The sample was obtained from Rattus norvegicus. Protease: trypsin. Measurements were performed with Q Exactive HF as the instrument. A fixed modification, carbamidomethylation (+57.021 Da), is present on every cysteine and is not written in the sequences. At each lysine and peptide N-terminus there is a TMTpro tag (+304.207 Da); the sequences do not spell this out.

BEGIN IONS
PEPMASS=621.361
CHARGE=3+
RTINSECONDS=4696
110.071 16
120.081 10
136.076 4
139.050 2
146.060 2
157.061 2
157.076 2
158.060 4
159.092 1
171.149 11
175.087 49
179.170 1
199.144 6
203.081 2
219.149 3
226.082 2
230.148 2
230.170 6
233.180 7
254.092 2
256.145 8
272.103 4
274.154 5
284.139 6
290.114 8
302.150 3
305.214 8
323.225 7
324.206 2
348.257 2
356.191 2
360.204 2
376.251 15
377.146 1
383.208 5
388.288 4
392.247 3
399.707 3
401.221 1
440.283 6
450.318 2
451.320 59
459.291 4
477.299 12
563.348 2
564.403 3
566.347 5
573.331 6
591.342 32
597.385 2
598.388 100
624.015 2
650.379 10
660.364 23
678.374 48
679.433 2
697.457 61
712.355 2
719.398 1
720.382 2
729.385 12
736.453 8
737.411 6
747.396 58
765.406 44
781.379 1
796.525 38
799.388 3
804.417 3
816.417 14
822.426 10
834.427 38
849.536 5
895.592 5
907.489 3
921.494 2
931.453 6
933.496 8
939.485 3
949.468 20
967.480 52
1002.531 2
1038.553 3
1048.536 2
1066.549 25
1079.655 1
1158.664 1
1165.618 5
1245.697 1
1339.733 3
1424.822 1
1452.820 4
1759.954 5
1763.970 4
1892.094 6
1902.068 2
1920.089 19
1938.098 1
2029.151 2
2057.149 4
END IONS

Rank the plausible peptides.
ATNSSW(+15.99)VVVFK, probability 90%

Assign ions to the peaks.
F immonium	120.081
W immonium	159.092
int VV-CO	171.149
int VV	199.144
int SW(+15.99)-H2O	272.103
int W(+15.99)V-CO	274.154
int SW(+15.99)	290.114
int W(+15.99)V	302.150
intact tag	305.214
a1	348.257
b1	376.251
int SSW(+15.99)	377.146
int W(+15.99)VV	401.221
y1	451.320
b2-H2O	459.291
b2	477.299
a3	563.348
b3-H2O	573.331
b3	591.342
y2	598.388
a4	650.379
b4-H2O	660.364
b4	678.374
y3	697.457
a5	737.411
b5-H2O	747.396
b5	765.406
y4	796.525
y5	895.592
a6	939.485
b6-H2O	949.468
b6	967.480
a7	1038.553
b7-H2O	1048.536
b7	1066.549
b8	1165.618